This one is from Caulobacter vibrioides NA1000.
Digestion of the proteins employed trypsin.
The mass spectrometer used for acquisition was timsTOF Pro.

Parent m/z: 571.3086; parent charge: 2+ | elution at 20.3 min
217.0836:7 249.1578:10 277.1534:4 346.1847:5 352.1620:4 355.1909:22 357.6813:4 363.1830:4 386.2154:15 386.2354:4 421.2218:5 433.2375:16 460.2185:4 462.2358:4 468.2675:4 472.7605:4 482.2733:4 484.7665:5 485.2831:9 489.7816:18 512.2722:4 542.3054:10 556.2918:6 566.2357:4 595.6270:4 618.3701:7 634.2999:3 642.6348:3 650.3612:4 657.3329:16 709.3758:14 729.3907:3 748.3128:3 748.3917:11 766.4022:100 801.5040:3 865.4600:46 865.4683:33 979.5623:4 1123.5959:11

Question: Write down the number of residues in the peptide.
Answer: Peptide length = 11 residues.

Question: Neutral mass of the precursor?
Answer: Evaluating 2 × (m/z − 1.00728) gives 1140.603 Da.

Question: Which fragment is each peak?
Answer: 249.1578 a2; 277.1534 b2; 346.1847 y7-H2O++; 355.1909 y7++; 386.2154 y4; 433.2375 b4; 485.2831 y5; 489.7816 y10++; 657.3329 b6; 709.3758 y7; 748.3917 y8-H2O; 766.4022 y8; 865.4600 y9

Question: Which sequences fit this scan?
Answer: YLVGHSVGGPR
Estimated probability: 99%
Other candidates: n/a

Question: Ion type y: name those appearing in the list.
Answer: y4, y5, y7, y8, y9 and y10.

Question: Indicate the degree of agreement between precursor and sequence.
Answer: That is an error of -1.2 ppm, since the calculated m/z is 571.3093.